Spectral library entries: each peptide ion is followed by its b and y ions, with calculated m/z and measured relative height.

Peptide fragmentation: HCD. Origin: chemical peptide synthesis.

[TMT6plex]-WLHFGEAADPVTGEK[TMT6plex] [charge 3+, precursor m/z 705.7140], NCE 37
332.197 : 1.0 [y4++]
333.700 : 40.0 [b3++]
376.276 : 44.0 [y1+]
407.234 : 13.0 [b4++]
416.250 : 24.0 [b1+]
430.258 : 5.0 [y6++]
435.745 : 23.0 [b5++]
487.771 : 2.0 [y7++]
500.266 : 56.0 [b6++]
505.318 : 16.0 [y2+]
529.334 : 54.0 [b2+]
535.785 : 31.0 [b7++]
562.340 : 56.0 [y3+]
571.303 : 6.0 [b8++]
628.817 : 36.0 [b9++]
663.387 : 100.0 [y4+]
666.393 : 55.0 [b3+]
677.343 : 1.0 [b10++]
762.456 : 17.0 [y5+]
813.461 : 11.0 [b4+]
859.509 : 51.0 [y6+]
870.482 : 4.0 [b5+]
974.536 : 7.0 [y7+]
999.525 : 6.0 [b6+]
1045.573 : 3.0 [y8+]
1070.562 : 6.0 [b7+]
1116.610 : 1.0 [y9+]
1141.599 : 3.0 [b8+]
1256.626 : 11.0 [b9+]

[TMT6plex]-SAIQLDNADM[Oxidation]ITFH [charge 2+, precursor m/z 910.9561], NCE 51
156.077 : 100.0 [y1+]
303.145 : 9.0 [y2+]
317.202 : 43.0 [b1+]
388.239 : 84.0 [b2+]
404.193 : 1.0 [y3+]
501.323 : 53.0 [b3+]
629.382 : 37.0 [b4+]
742.466 : 4.0 [b5+]
857.493 : 10.0 [b6+]
971.536 : 2.0 [b7+]
1157.600 : 1.0 [b9+]

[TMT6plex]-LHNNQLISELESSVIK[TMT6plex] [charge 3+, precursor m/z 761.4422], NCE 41
240.660 : 2.0 [b2++]
297.682 : 11.0 [b3++]
343.254 : 9.0 [b1+]
354.703 : 38.0 [b4++]
376.276 : 44.0 [y1+]
418.732 : 100.0 [b5++]
475.274 : 37.0 [b6++]
480.313 : 12.0 [b2+]
489.360 : 42.0 [y2+]
531.817 : 5.0 [b7++]
567.334 : 2.0 [y8++]
575.333 : 3.0 [b8++]
588.428 : 11.0 [y3+]
594.356 : 6.0 [b3+]
639.854 : 2.0 [b9++]
675.460 : 12.0 [y4+]
708.399 : 12.0 [b4+]
762.492 : 18.0 [y5+]
836.458 : 13.0 [b5+]
891.535 : 8.0 [y6+]
949.542 : 12.0 [b6+]
1004.619 : 3.0 [y7+]
1062.626 : 5.0 [b7+]
1133.661 : 2.0 [y8+]
1220.694 : 3.0 [y9+]
1278.700 : 1.0 [b9+]

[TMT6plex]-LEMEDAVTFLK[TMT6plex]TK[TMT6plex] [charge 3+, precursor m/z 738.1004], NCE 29
343.254 : 37.0 [b1+]
376.276 : 30.0 [y1+]
417.794 : 17.0 [y3++]
472.297 : 36.0 [b2+]
474.336 : 21.0 [y4++]
477.323 : 49.0 [y2+]
547.871 : 30.0 [y5++]
598.394 : 43.0 [y6++]
603.337 : 13.0 [b3+]
647.929 : 11.0 [y7++]
683.447 : 100.0 [y8++]
740.961 : 20.0 [y9++]
805.482 : 19.0 [y10++]
834.581 : 38.0 [y3+]
847.407 : 92.0 [b5+]
868.489 : 53.0 [b11++]
871.002 : 42.0 [y11++]
918.444 : 50.0 [b6+]
919.013 : 18.0 [b12++]
935.523 : 58.0 [y12++]
947.665 : 24.0 [y4+]
1017.512 : 32.0 [b7+]
1094.734 : 22.0 [y5+]
1118.560 : 17.0 [b8+]
1195.781 : 31.0 [y6+]
1265.629 : 7.0 [b9+]
1294.850 : 9.0 [y7+]
1378.713 : 7.0 [b10+]

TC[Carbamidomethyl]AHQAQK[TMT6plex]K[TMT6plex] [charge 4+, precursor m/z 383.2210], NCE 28
262.086 : 4.0 [b2+]
299.624 : 4.0 [b5++]
367.270 : 26.0 [y2++]
376.276 : 22.0 [y1+]
399.920 : 40.0 [y6+++]
423.599 : 35.0 [y7+++]
431.300 : 34.0 [y3++]
466.818 : 73.0 [y4++]
470.182 : 6.0 [b4+]
476.943 : 100.0 [y8+++]
530.848 : 77.0 [y5++]
599.377 : 11.0 [y6++]

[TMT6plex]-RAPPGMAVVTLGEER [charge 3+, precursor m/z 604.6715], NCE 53
175.119 : 100.0 [y1+]
193.639 : 35.0 [b1++]
277.684 : 23.0 [b3++]
304.162 : 41.0 [y2+]
326.211 : 16.0 [b4++]
354.721 : 39.0 [b5++]
386.271 : 56.0 [b1+]
420.242 : 24.0 [b6++]
433.204 : 4.0 [y3+]
455.760 : 15.0 [b7++]
457.308 : 18.0 [b2+]
490.226 : 17.0 [y4+]
603.310 : 9.0 [y5+]
651.414 : 4.0 [b4+]
704.357 : 9.0 [y6+]
708.435 : 38.0 [b5+]
803.426 : 5.0 [y7+]
839.476 : 16.0 [b6+]
910.513 : 10.0 [b7+]